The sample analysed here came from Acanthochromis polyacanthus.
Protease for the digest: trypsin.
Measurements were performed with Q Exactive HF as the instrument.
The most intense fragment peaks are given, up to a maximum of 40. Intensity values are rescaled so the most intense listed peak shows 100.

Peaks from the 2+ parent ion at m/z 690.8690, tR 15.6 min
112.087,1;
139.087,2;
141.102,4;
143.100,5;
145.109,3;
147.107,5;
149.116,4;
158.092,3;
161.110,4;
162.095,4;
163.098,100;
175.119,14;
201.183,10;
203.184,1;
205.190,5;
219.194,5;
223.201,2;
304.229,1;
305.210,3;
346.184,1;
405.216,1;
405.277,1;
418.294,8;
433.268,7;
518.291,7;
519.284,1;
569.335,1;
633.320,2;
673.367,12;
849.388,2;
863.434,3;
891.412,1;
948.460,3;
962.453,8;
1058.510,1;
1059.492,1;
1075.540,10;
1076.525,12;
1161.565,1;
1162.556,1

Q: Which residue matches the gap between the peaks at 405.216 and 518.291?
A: Taking the difference yields 113.075, in agreement with leucine or isoleucine (L/I), residue mass 113.084.

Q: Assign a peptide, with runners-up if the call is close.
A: [iTRAQ8plex]-QVSEDLTER
How sure: 99%
Close rivals: none in contention

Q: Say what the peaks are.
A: y1 (175.119) | y4 (518.291) | b1 (433.268) | y8 (948.460) | b5 (863.434) | y1-NH3 (158.092) | tag ion (305.210) | y5 (633.320) | y7 (849.388) | R-NH3 immonium (112.087) | a1 (405.277) | y3 (405.216)

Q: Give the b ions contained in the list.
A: b1 and b5.